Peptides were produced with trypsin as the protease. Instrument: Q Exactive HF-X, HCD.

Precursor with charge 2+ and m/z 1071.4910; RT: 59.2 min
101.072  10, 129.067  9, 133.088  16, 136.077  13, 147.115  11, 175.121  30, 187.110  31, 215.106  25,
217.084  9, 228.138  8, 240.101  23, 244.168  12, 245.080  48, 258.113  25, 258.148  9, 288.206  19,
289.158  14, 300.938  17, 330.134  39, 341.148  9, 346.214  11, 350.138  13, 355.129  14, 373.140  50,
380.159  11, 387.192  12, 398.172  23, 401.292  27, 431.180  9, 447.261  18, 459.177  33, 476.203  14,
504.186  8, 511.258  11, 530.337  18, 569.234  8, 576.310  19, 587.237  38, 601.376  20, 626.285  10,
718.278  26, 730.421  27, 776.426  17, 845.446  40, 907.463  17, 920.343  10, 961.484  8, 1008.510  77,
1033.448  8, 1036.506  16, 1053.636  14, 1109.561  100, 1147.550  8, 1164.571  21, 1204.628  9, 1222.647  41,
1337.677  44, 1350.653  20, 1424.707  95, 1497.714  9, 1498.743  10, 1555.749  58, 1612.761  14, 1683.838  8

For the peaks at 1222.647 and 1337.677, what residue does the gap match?
The two peaks differ by 115.030; this matches aspartate (D), residue mass 115.027.

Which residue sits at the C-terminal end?
It is arginine (R).

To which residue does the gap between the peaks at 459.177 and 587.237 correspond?
Observed 128.060, residue mass 128.059, matched to glutamine (Q).

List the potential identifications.
DVDEQMSDLTYDEAELLR [almost certain, 99%]

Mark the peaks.
y1 +R	175.121
y2 +L	288.206
y3 +L	401.292
y4 +E	530.337
y5 +A	601.376
y6 +E	730.421
y7 +D	845.446
y8 +Y	1008.510
y9 +T	1109.561
y10 +L	1222.647
y11 +D	1337.677
y12 +S	1424.707
y13 +M	1555.749
b2 +DV	215.106
b3 +D	330.134
b4 +E	459.177
b5 +Q	587.237
b6 +M	718.278
b8 +SD	920.343
y10-H2O	1204.628
a2	187.110
a4	431.180
int DE-CO	217.084
int DE	245.080
int DEQ-H2O	355.129
int DEQ	373.140
Q immonium	101.072
Y immonium	136.077
Probable second peptide in the scan: EQTGIDFWQEMSIETAQK/2 at m/z 1071.01, with y1 147.115, b2 258.113, y3 346.214, y4 447.261, y5 576.310, y7 776.426, y8 907.463, y9 1036.506, y10 1164.571, y11 1350.653, y12 1497.714, y13 1612.761